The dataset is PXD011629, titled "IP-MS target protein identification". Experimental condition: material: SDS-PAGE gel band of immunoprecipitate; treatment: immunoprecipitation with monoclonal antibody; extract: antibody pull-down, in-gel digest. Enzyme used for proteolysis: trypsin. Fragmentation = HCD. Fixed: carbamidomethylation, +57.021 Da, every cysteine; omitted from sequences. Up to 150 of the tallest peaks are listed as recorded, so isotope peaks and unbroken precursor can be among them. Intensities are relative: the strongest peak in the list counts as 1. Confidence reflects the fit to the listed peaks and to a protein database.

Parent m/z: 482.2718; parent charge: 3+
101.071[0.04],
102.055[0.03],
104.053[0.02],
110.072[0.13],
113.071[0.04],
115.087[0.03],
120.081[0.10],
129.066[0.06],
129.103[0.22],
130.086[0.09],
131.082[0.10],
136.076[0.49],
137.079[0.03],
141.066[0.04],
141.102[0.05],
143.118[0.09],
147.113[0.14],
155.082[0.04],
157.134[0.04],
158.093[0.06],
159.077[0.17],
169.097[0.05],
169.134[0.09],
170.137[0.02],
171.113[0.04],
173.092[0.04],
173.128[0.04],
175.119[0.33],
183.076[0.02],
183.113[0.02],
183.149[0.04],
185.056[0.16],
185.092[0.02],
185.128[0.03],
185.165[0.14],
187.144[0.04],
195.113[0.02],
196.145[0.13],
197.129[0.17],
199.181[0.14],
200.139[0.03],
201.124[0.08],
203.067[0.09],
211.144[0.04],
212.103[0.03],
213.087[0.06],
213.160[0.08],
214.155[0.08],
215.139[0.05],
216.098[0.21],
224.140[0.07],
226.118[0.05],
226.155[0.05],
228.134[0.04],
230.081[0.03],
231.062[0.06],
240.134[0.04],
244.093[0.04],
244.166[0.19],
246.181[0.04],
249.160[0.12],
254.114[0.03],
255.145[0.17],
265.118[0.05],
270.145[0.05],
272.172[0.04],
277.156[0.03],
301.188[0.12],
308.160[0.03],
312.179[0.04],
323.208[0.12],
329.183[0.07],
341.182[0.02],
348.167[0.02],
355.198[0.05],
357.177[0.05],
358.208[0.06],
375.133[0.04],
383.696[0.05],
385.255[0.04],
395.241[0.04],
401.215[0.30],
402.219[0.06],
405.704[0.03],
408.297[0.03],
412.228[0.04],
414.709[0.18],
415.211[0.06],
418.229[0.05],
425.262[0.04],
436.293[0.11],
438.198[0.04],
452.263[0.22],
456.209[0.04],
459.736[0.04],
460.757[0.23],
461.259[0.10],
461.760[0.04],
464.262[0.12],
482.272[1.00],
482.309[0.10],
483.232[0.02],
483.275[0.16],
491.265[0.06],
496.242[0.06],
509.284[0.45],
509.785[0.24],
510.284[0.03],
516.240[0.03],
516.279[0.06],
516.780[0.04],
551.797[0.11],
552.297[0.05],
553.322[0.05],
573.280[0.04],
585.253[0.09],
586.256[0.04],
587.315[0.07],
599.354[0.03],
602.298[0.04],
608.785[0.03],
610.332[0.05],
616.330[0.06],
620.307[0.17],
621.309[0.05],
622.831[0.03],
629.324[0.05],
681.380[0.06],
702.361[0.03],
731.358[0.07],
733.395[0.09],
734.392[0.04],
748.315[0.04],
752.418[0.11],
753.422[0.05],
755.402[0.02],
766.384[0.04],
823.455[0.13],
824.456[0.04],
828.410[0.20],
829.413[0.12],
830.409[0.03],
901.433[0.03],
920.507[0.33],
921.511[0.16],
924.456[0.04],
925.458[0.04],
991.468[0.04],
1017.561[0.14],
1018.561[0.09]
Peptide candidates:
1. TGGIVPPAAQQLHR (confidence 99%)
Modified residues: none | Elemental formula: C63H105N21O18 | Monoisotopic mass: 1443.7946 Da | Matched intensity: 36% | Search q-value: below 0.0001 | Protein match: tRNA N6-adenosine threonylcarbamoyltransferase, mitochondrial (OSGEPL1, Q9H4B0) | Observed mass: 1443.794 Da | Residues the ladder does not order: T1-G2
Explained peaks:
  101.071 Q immonium
  110.072 H immonium
  131.082 a2
  141.066 b2-H2O
  158.093 y1-NH3
  159.077 b2
  175.119 y1
  216.098 b3
  228.134 int GGI
  240.134 int PAA
  301.188 a4
  312.179 y2
  329.183 b4
  412.228 y7++
  425.262 y3
  460.757 y8++
  461.259 y8++ 13C
  461.760 y8++ 13C2
  482.272 precursor+++
  509.284 y9++
  509.785 y9++ 13C
  510.284 y9++ 13C2
  553.322 y4
  681.380 y5
  752.418 y6
  753.422 y6 13C
  823.455 y7
  824.456 y7 13C
  920.507 y8
  921.511 y8 13C
  1017.561 y9
  1018.561 y9 13C